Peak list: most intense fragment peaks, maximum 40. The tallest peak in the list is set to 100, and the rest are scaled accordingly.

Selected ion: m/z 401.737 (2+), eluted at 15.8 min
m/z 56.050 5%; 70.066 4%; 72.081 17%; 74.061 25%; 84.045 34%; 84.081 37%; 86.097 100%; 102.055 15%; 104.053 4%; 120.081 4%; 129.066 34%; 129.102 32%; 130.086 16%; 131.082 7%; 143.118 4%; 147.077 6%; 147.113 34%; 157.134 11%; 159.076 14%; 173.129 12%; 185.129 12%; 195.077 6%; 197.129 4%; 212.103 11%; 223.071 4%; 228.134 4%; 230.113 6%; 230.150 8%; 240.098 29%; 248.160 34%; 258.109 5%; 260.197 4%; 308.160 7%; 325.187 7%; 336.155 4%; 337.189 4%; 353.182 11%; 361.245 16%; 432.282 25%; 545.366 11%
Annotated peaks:
74.06	immonium T
84.05	immonium E-H2O
84.08	immonium K-NH3
86.10	immonium L/I
102.06	a1
129.10	y1-H2O
130.09	y1-NH3
147.11	y1
157.13	internal-IA-CO
185.13	internal-IA
230.11	a2
230.15	y2-H2O
240.10	b2-H2O
248.16	y2
258.11	b2
353.18	b3-H2O
361.25	y3
432.28	y4
545.37	y5
Sequence: EQIALTK
Assignment confidence: 99%
Mods: none | Explained intensity: 74% | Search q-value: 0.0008 | Residues whose order the peaks leave open: E1-Q2

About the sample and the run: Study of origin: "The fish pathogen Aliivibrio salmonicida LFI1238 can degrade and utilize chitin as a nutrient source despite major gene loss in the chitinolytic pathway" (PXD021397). Organism: Aliivibrio salmonicida LFI1238. Sample conditions: strain: LFI1238; medium: minimal medium with 1% beta-chitin as sole carbon source; time: mid-exponential phase. The proteins underwent trypsin digestion. Precursors were fragmented using HCD; instrument: Q Exactive.